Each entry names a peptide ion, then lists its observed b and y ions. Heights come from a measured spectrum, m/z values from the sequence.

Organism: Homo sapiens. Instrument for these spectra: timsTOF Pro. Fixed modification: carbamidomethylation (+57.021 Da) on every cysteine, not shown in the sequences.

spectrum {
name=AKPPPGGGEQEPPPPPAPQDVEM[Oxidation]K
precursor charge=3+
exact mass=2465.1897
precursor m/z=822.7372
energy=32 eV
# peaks
1. 200.139|54 = b2
2. 297.192|76 = b3
3. 394.245|41 = b4
4. 423.191|58 = y3
5. 460.235|51 = b10++
6. 491.298|42 = b5
7. 522.259|35 = y4
8. 524.757|36 = b11++
9. 564.274|31 = y10++
10. 573.283|76 = b12++
11. 612.800|100 = y11++
12. 621.809|50 = b13++
13. 637.286|48 = y5
14. 661.326|70 = y12++
15. 662.362|53 = b8
16. 670.336|44 = b14++
17. 709.853|66 = y13++
18. 862.398|47 = y7
19. 919.463|38 = b10
20. 1022.510|28 = b21++
21. 1030.487|30 = y9
22. 1048.506|24 = b11
23. 1127.540|42 = y10
24. 1145.559|26 = b12
25. 1224.593|16 = y11
26. 1242.611|28 = b13
27. 1321.646|9 = y12
}

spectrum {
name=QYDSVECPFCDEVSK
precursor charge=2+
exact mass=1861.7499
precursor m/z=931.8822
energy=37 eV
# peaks
1. 234.145|45 = y2
2. 292.129|18 = b2
3. 407.156|47 = b3
4. 462.256|47 = y4
5. 494.188|51 = b4
6. 577.283|49 = y5
7. 593.257|44 = b5
8. 722.299|6 = b6
9. 737.313|12 = y6
10. 882.330|41 = b7
11. 981.435|100 = y8
12. 1126.451|42 = b9
13. 1141.465|70 = y9
14. 1270.508|15 = y10
15. 1286.482|12 = b10
16. 1401.509|26 = b11
}

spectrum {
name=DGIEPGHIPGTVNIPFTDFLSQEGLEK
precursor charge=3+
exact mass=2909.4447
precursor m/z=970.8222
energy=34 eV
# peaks
1. 276.155|17 = y2
2. 286.140|16 = b3
3. 389.239|2 = y3
4. 415.182|37 = b4
5. 446.261|40 = y4
6. 537.764|9 = b11++
7. 575.304|19 = y5
8. 587.299|26 = b12++
9. 633.814|17 = y11++
10. 644.320|46 = b13++
11. 700.862|34 = b14++
12. 703.362|24 = y6
13. 706.315|14 = b7
14. 707.348|4 = y12++
15. 749.388|19 = b15++
16. 755.875|100 = y13++
17. 790.394|26 = y7
18. 812.417|21 = y14++
19. 819.400|32 = b8
20. 822.923|14 = b16++
21. 869.438|14 = y15++
22. 873.446|13 = b17++
23. 903.478|11 = y8
24. 916.452|12 = b9
25. 930.960|35 = b18++
26. 973.474|13 = b10
27. 998.007|8 = y18++
28. 1004.494|13 = b19++
29. 1046.533|44 = y19++
30. 1050.547|17 = y9
31. 1061.036|14 = b20++
32. 1074.521|8 = b11
33. 1104.552|10 = b21++
34. 1165.573|29 = y10
35. 1168.582|16 = b22++
36. 1173.590|10 = b12
37. 1233.103|14 = b23++
38. 1248.642|17 = y23++
39. 1261.614|16 = b24++
40. 1266.621|2 = y11
41. 1287.633|9 = b13
42. 1400.717|8 = b14
43. 1413.690|14 = y12
44. 1510.742|12 = y13
}

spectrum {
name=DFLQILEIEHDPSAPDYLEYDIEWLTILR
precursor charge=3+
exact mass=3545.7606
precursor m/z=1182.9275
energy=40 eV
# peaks
1. 502.335|75 = y4
2. 801.498|91 = y6
3. 969.996|70 = y15++
4. 992.470|49 = b17++
5. 1101.583|75 = b9
6. 1113.534|100 = b19++
7. 1608.790|38 = b14
}

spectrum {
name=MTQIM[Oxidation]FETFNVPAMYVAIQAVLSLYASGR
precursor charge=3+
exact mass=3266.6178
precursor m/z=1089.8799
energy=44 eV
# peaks
1. 319.172|45 = y3
2. 361.154|100 = b3
3. 483.274|38 = y9++
4. 553.273|60 = y5
5. 582.822|75 = y11++
6. 621.273|91 = b5
7. 666.357|47 = y6
8. 753.389|77 = y7
9. 768.342|66 = b6
10. 866.473|41 = y8
11. 965.541|77 = y9
12. 998.432|64 = b8
13. 1036.579|60 = y10
14. 1145.501|79 = b9
15. 1164.637|64 = y11
16. 1259.543|60 = b10
17. 1348.758|70 = y13
}

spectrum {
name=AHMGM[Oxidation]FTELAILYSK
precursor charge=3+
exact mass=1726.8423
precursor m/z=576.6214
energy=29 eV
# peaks
1. 396.662|57 = b7++
2. 397.165|72 = b4
3. 397.208|30 = y3
4. 404.252|48 = y7++
5. 510.292|60 = y4
6. 517.725|52 = b9++
7. 544.201|53 = b5
8. 553.244|48 = b10++
9. 623.376|51 = y5
10. 691.269|43 = b6
11. 694.413|100 = y6
12. 792.317|33 = b7
13. 807.497|47 = y7
14. 921.359|46 = b8
15. 936.540|29 = y8
16. 1034.443|24 = b9
17. 1037.588|17 = y9
18. 1105.480|17 = b10
}

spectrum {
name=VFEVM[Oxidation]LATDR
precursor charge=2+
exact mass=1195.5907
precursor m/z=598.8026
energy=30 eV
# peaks
1. 247.144|39 = b2
2. 290.146|100 = y2
3. 376.187|55 = b3
4. 391.194|41 = y3
5. 462.231|81 = y4
6. 475.255|100 = b4
7. 575.315|93 = y5
8. 622.291|35 = b5
9. 722.350|4 = y6
10. 735.375|23 = b6
11. 821.419|25 = y7
12. 950.461|53 = y8
13. 1097.530|27 = y9
}

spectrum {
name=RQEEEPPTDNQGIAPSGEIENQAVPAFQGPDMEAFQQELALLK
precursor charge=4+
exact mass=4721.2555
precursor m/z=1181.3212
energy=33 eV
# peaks
1. 260.197|37 = y2
2. 373.281|97 = y3
3. 444.318|75 = y4
4. 471.785|52 = y8++
5. 541.741|47 = b9++
6. 543.252|54 = b4
7. 545.319|31 = y9++
8. 557.402|31 = y5
9. 580.837|100 = y10++
10. 645.359|55 = y11++
11. 672.295|24 = b5
12. 686.445|32 = y6
13. 710.879|62 = y12++
14. 747.845|44 = b13++
15. 783.363|62 = b14++
16. 814.503|51 = y7
17. 816.919|45 = y14++
18. 845.429|39 = y15++
19. 866.400|56 = b7
20. 909.459|46 = y16++
21. 942.562|12 = y8
22. 982.993|56 = y17++
23. 1067.038|63 = y19++
24. 1089.630|49 = y9
25. 1160.667|24 = y10
26. 1246.070|22 = b23++
27. 1289.710|31 = y11
28. 1295.604|5 = b24++
29. 1324.576|40 = b11
30. 1379.649|31 = b26++
31. 1494.682|20 = b13
32. 1517.213|25 = b28++
}

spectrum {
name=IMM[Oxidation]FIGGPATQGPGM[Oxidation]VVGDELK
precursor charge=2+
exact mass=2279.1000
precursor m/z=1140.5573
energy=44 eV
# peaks
1. 539.236|100 = b4
2. 561.288|63 = y5
3. 652.320|62 = b5
4. 660.356|59 = y6
5. 709.341|43 = b6
6. 766.363|35 = b7
7. 1035.500|40 = b10
8. 1117.556|44 = y11
}

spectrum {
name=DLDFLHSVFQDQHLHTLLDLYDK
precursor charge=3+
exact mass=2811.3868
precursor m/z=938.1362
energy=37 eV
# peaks
1. 601.796|98 = b10++
2. 604.298|66 = b5
3. 653.314|73 = y5
4. 741.357|47 = b6
5. 828.389|95 = b7
6. 927.457|52 = b8
7. 943.476|100 = y15++
8. 1036.526|91 = y17++
9. 1117.589|70 = y9
10. 1317.611|27 = b11
11. 1333.648|67 = b22++
}

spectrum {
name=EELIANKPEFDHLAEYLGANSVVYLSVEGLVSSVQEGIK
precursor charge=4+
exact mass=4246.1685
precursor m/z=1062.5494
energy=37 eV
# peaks
1. 317.218|73 = y3
2. 446.261|65 = y4
3. 556.298|43 = b5
4. 574.320|80 = y5
5. 673.388|88 = y6
6. 760.420|46 = y7
7. 768.888|90 = b13++
8. 804.407|48 = b14++
9. 847.452|100 = y8
10. 854.462|61 = y16++
11. 946.520|55 = y9
12. 1007.002|91 = b17++
13. 1035.513|48 = b18++
14. 1059.604|56 = y10
15. 1116.626|69 = y11
16. 1128.053|69 = b20++
17. 1221.103|84 = b22++
18. 1245.668|48 = y12
}

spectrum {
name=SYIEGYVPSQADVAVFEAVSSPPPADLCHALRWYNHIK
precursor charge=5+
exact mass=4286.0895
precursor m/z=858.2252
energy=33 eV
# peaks
1. 364.187|100 = b3
2. 493.229|63 = b4
3. 674.362|8 = y5
4. 713.314|95 = b6
5. 749.380|68 = y11++
6. 812.383|67 = b7
7. 860.441|36 = y6
8. 947.481|31 = y15++
9. 996.007|49 = y16++
10. 1044.533|93 = y17++
11. 1088.049|67 = y18++
12. 1181.100|80 = y20++
}

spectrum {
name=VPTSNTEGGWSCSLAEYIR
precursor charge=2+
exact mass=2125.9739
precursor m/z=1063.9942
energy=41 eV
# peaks
1. 451.266|93 = y3
2. 651.346|100 = y5
3. 729.341|80 = b7
4. 786.363|73 = b8
5. 1029.464|62 = b10
6. 1116.496|13 = b11
7. 1341.626|11 = y11
8. 1398.647|35 = y12
}

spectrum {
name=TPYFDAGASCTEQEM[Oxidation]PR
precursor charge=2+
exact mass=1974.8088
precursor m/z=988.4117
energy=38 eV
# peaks
1. 362.171|47 = b3
2. 695.304|36 = b6
3. 823.362|100 = b8
4. 910.394|43 = b9
5. 1153.461|55 = y9
6. 1352.557|17 = y12
}